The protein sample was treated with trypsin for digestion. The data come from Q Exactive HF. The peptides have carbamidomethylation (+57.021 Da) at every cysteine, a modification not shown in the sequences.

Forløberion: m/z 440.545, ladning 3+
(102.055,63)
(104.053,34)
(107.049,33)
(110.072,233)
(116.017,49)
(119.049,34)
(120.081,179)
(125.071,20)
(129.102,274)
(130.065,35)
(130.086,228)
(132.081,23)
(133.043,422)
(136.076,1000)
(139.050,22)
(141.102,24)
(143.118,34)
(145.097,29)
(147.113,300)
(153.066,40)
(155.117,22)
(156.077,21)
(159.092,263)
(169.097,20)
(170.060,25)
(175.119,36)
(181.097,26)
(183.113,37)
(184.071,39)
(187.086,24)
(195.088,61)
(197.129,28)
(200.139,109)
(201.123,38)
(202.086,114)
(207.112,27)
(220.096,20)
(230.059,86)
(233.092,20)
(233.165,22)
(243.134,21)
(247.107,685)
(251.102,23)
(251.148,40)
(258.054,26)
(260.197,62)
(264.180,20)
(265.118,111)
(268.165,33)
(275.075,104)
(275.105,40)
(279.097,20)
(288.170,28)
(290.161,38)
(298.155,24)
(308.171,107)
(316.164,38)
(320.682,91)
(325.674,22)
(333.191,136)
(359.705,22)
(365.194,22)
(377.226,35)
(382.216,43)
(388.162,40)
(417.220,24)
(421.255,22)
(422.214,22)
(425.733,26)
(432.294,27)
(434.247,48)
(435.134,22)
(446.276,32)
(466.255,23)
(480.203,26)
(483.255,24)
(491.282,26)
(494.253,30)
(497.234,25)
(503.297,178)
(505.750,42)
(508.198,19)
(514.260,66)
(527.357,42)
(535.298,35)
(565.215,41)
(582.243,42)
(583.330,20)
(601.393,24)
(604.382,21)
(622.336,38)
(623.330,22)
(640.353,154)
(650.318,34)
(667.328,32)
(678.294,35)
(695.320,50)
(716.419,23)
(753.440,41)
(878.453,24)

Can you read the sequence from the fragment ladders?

Precursor m/z = 440.545, charge = 3+, neutral mass = 1318.613 Da.

The y-ion series, read from the C-terminus, with a start of 19.018 (water plus a proton):
y1 147.113: +128.095 = K
y2 333.191: +186.078 = W
y3 446.276: +113.085 = L/I
y4 503.297: +57.021 = G
y5 640.353: +137.056 = H
y6 753.440: +113.087 = L/I
What is left from the last y ion to MH+: 566.18 = residues not identified by this step

These singly charged ions give only part of the sequence: [gap 566.18]LHGLWK. Leu and Ile weigh the same, so both are written L.

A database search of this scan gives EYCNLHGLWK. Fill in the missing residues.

Gap 566.18 -> EYC[Carbamidomethyl]N (566.179)
The peptide's calculated mass is 1318.613 Da.

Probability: 0.99
Annotated peaks: y1 147.113 | y2 333.191 | y3 446.276 | y4 503.297 | y5 640.353 | y5 2+ 320.682 | y6 753.440 | y6 2+ 377.226 | y7 2+ 434.247 | y8 2+ 514.260 | y1-H2O 129.102 | y1-NH3 130.086 | y2-NH3 316.164 | y5-NH3 623.330 | y7-NH3 2+ 425.733 | y8-NH3 2+ 505.750 | b2-H2O 275.105 | b3-H2O 435.134 | a1 102.055 | a2 265.118 | internal HG 195.088 | internal LH 251.148 | internal LHG 308.171 | internal NLH 365.194 | internal CNL 388.162 | internal LHGL 421.255 | internal NLHG 422.214 | internal HGLW 494.253 | immonium H 110.072 | immonium C(cam) 133.043 | immonium Y 136.076 | immonium W 159.092